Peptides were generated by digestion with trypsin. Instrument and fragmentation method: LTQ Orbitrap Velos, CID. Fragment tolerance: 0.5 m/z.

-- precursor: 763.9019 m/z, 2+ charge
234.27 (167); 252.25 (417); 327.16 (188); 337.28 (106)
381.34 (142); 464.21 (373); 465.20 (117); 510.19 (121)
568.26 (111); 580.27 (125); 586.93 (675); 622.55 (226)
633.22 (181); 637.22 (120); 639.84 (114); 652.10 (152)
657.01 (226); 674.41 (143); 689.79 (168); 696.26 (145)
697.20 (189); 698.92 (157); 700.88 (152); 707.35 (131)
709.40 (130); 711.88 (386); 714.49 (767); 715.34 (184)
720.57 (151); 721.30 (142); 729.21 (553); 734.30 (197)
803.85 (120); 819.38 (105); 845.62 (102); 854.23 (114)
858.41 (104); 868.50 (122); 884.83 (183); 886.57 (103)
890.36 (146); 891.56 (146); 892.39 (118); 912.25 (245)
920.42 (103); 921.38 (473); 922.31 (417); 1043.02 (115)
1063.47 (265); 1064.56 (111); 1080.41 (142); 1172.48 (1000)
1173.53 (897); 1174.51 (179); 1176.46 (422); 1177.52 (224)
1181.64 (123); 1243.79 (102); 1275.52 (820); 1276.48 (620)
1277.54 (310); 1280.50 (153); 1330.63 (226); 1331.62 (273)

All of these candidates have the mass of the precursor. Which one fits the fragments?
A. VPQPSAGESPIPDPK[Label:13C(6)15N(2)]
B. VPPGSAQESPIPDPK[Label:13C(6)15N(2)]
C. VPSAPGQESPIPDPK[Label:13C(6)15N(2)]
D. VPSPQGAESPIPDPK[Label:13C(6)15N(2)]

(C)

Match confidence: near certain
Fragment ions:
m/z 1172.48: y11
m/z 1173.53: y11 iso1
m/z 1275.52: b13
m/z 714.49: y14^2+
m/z 586.93: y11^2+
m/z 1276.48: b13 iso1
m/z 252.25: y2
m/z 464.21: y4
m/z 1063.47: b11
m/z 622.55: y12^2+
m/z 1330.63: y13
m/z 327.16: a4
m/z 890.36: y8
m/z 674.41: y6
m/z 381.34: y7^2+
m/z 637.22: b7
m/z 465.20: y4 iso1
m/z 1064.56: b11 iso1